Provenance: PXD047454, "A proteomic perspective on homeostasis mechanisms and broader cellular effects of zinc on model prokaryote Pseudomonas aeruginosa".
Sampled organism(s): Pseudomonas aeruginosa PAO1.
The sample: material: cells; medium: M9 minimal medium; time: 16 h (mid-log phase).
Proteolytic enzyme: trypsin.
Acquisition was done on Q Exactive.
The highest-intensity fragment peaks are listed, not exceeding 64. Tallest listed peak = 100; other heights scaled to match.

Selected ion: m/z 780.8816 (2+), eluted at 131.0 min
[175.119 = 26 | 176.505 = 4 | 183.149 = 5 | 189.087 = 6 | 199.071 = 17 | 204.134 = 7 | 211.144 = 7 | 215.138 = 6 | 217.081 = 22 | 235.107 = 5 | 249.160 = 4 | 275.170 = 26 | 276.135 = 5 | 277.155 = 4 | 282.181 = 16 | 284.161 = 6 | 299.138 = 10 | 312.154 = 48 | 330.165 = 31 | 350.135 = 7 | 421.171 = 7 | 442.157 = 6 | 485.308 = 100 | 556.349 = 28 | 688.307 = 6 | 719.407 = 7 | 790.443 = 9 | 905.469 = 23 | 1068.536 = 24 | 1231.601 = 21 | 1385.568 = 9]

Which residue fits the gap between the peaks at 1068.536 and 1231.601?
gap=163.065; residue=tyrosine (Y); residue mass=163.063

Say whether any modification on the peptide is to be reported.
Nope.

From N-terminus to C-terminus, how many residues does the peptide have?
14 residues.

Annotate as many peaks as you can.
204.134  y2 +GK
275.170  y3 +A
485.308  y5 +PL
556.349  y6 +A
719.407  y7 +Y
790.443  y8 +A
905.469  y9 +D
1068.536  y10 +Y
1231.601  y11 +Y
217.081  b2 +DT
330.165  b3 +I
199.071  b2-H2O
312.154  b3-H2O
189.087  a2
183.149  int. PL-CO
211.144  int. PL
215.138  int. TI
235.107  int. AY
249.160  int. IY-CO
277.155  int. IY
282.181  int. APL
350.135  int. YDA
421.171  int. DAYA
442.157  int. YYD

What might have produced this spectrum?
DTIYYDAYAPLAGK (confidence 0.99)